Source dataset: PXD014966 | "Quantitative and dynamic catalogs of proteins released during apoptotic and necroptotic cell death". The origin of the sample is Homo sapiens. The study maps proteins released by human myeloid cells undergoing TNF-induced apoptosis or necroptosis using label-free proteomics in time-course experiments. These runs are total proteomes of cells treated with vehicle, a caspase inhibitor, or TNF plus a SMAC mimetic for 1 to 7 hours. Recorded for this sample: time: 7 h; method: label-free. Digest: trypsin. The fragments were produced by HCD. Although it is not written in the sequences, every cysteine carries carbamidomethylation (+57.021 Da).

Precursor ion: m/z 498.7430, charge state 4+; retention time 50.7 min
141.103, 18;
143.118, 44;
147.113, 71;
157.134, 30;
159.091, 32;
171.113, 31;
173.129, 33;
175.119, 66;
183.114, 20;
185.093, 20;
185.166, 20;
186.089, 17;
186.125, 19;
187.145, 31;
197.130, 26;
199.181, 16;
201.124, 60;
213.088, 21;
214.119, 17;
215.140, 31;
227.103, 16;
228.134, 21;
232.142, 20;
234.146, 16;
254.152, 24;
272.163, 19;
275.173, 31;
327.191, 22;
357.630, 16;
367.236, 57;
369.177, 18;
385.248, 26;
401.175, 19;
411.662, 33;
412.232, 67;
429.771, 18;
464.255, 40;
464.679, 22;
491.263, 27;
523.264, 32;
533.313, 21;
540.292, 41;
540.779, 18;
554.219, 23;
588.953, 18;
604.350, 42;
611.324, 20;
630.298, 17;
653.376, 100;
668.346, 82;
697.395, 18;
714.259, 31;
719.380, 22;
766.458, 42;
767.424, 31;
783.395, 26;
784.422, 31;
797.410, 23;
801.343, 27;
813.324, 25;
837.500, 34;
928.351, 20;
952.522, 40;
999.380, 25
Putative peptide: GAVTGHEECVDALLQHGAK
Estimated probability: 0.90
Alternative assignments: none close
PTMs: only the fixed ones | Theoretical neutral mass: 1990.9531 Da | Matched intensity: 32% | Backbone bonds with an ion: 10 of 18 | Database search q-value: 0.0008 | Source protein: Serine/threonine-protein phosphatase 6 regulatory ankyrin repeat subunit A (ANKRD28, O15084)
Fragment annotation: 653.376: y6, 147.113: y1, 412.232: y4, 201.124: y2-NH3, 766.458: y7, 540.292: y5, 952.522: y9, 837.500: y8, 523.264: b6, 275.173: y3, 254.152: int AVT-H2O, 327.191: y6++, 228.134: b3, 272.163: int AVT, 588.953: y16+++